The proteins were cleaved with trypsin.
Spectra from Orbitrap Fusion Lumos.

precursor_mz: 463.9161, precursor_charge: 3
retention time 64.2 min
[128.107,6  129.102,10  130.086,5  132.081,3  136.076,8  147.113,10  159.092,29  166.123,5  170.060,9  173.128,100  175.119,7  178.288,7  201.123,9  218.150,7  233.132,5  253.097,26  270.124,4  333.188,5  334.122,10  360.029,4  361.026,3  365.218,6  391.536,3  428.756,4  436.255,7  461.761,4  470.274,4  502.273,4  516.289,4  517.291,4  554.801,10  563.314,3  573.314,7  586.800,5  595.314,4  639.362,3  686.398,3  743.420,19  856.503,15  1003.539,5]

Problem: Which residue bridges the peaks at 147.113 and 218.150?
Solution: The difference is 71.037, which corresponds to alanine (A), residue mass 71.037.

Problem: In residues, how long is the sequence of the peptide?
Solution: 12 residues.

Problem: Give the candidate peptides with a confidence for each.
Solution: SIWM[Oxidation]IGLHAFAK (prob. 99%)

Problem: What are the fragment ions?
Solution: a(2) at 173.128; imm W at 159.092; y(7) at 743.420; y(8) at 856.503; y(1)-H2O at 129.102; y(1) at 147.113; internal-WM[Oxidation] at 334.122; b(2) at 201.123; y(4) at 436.255; y(2) at 218.150; y(5) at 573.314; y(3) at 365.218; y(1)-NH3 at 130.086; b(10)²⁺ at 586.800; y(9) at 1003.539; y(9)²⁺ at 502.273; y(9)-CH4SO²⁺ at 470.274; y(8)²⁺ at 428.756; y(10)²⁺ at 595.314; y(6) at 686.398; y(10)-CH4SO²⁺ at 563.314

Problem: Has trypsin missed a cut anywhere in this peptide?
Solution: No missed cleavages.

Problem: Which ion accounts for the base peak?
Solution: The annotation at m/z 173.128 is a(2), which stands for the first 2 residues (SI), charge 1+, minus CO.

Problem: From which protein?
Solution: NADH-quinone oxidoreductase subunit I (nuoI, P0AFD8), residues 16 to 27.